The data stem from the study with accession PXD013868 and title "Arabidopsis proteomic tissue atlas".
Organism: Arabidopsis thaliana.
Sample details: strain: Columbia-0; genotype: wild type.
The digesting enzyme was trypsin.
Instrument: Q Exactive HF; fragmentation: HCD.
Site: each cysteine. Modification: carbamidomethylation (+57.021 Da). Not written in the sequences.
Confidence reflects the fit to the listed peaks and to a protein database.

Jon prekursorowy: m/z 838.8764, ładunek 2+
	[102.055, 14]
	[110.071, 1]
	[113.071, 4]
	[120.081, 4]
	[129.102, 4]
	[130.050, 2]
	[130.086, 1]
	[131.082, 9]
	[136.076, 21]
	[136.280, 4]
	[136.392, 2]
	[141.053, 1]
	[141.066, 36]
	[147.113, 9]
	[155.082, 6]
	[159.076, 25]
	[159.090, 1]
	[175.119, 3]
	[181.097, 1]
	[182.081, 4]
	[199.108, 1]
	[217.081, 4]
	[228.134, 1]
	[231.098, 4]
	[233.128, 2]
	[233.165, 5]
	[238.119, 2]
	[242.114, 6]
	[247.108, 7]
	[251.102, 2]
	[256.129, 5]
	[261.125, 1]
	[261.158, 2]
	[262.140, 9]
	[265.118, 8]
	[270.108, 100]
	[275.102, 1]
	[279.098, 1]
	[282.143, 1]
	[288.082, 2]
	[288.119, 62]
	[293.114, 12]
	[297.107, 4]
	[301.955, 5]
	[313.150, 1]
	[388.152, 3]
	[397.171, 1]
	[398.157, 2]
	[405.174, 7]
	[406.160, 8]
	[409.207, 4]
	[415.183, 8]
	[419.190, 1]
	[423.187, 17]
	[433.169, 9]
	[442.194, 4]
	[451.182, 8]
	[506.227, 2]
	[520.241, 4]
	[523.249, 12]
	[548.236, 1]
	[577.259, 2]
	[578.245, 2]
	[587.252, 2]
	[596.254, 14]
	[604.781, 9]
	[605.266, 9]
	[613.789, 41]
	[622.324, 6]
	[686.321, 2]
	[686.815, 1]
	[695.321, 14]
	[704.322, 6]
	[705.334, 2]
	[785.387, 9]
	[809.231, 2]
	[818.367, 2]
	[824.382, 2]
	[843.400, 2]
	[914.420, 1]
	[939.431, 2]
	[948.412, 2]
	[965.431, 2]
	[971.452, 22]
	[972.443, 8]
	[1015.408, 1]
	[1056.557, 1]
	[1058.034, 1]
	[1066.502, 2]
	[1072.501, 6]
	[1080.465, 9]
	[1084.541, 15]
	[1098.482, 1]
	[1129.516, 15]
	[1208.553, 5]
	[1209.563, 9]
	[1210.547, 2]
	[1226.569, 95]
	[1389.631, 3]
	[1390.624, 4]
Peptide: GTEYPGTGEYVNFDK
Estimated confidence: 0.99
Other candidates: none
PTMs: none
Theoretical neutral mass: 1675.7366 Da
Mass error: +1.0 ppm
Intensity explained: 77%
Bond coverage: 13 of 14
Measured neutral mass: 1675.738 Da
Interpreted peaks:
147.113 y1 +K
262.140 y2 +D
409.207 y3 +F
523.249 y4 +N
622.324 y5 +V
785.387 y6 +Y
914.420 y7 +E
971.452 y8 +G
1072.501 y9 +T
1129.516 y10 +G
1226.569 y11 +P
613.789 y11^2
1389.631 y12 +Y
695.321 y12^2
159.076 b2 +GT
288.119 b3 +E
451.182 b4 +Y
548.236 b5 +P
129.102 y1-H2O
130.086 y1-NH3
506.227 y4-NH3
1208.553 y11-H2O
604.781 y11-H2O^2
686.321 y12-H2O^2
686.815 y12-NH3^2
141.066 b2-H2O
270.108 b3-H2O
433.169 b4-H2O
587.252 b6-H2O
131.082 a2
423.187 a4
520.241 a5
155.082 internal PG
231.098 internal TE
233.128 internal YP-CO
238.119 internal PGT-H2O
256.129 internal PGT
261.125 internal YP
265.118 internal EY-CO
275.102 internal EY-H2O
293.114 internal EY
313.150 internal PGTG
419.190 internal YPGT
442.194 internal PGTGE
102.055 imm E
120.081 imm F
136.076 imm Y
1390.624 y12 iso1